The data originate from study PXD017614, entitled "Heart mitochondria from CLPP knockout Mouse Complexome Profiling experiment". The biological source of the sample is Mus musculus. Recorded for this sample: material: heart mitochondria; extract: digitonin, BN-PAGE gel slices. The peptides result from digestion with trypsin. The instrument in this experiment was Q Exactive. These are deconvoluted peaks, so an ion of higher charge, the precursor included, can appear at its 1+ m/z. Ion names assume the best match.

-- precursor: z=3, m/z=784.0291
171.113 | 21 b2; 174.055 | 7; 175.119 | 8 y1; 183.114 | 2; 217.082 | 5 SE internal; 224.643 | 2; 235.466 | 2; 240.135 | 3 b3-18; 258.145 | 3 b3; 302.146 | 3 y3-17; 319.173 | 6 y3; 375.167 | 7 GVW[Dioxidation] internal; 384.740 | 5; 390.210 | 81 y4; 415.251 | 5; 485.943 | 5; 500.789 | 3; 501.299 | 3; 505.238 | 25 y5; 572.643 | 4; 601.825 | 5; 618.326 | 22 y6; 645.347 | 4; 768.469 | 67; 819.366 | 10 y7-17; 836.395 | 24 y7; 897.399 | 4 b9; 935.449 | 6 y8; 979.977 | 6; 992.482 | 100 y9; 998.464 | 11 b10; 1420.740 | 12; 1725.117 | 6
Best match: VASEQSSHATC[Carbamidomethyl]TVGVW[Dioxidation]IDAGSR [probable]
PTMs: carbamidomethylation on C11 and dioxidation on W16
Precursor mass error: -0.0 ppm
Share of listed intensity explained: 71%
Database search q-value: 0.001
Protein match: Cytochrome b-c1 complex subunit 1, mitochondrial (Uqcrc1, Q9CZ13)
Protein positions: 59-80
Species: Mus musculus
Residues whose order the peaks leave open: V1-A2, E4-A9, C11-V13, G20-S21